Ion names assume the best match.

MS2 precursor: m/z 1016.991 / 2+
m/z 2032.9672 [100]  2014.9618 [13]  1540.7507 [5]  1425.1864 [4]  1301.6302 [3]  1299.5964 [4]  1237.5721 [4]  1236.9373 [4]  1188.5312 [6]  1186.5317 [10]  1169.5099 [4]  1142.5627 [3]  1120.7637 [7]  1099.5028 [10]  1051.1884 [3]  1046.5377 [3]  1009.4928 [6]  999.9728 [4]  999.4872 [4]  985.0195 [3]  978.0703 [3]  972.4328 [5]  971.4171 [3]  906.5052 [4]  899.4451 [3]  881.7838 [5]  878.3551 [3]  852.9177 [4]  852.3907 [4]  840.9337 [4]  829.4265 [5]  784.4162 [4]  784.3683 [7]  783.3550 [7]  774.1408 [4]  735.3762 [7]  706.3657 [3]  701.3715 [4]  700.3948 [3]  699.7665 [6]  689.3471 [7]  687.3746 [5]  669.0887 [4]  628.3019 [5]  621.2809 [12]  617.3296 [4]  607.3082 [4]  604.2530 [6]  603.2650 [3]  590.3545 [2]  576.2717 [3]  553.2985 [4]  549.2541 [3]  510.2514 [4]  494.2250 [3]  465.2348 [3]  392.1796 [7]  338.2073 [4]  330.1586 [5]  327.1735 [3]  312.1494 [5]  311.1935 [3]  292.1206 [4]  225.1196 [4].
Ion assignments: 783.3550: y6; 971.4171: y8 +TS; 1099.5028: y9 +Q; 1186.5317: y10 +S; 1299.5964: y11 +L; 1540.7507: y13 +QL; 621.2809: b5; 852.3907: y7-H2O; 1169.5099: y10-NH3; 312.1494: b3-H2O; 604.2530: b5-NH3; 2032.9672: parent
Call: ESLYQLLSQTSPENMHR (prob. 90%)
Formula: C86H137N25O30S
Intensity explained: 43%
Cleavages seen: 7 of 16
Neutral mass: 2031.967 Da

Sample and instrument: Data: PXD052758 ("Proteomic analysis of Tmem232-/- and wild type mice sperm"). The sample is from Mus musculus. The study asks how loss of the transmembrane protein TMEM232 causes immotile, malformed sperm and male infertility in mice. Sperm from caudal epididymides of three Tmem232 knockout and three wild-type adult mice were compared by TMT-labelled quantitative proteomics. Sperm lysed in 8 M urea with protease inhibitors, sonicated, BCA-quantified, trypsin-digested, TMT-labelled; UPLC coupled to timsTOF Pro; MaxQuant search against UniProt mouse. Recorded for this sample: material: sperm from caudal epididymis; time: 8 weeks old; multiplexed genotypes: Tmem232 knockout and wild type. The proteins were cleaved with trypsin. The instrument was timsTOF Pro. Note that fragments of known charge are reported as if singly charged.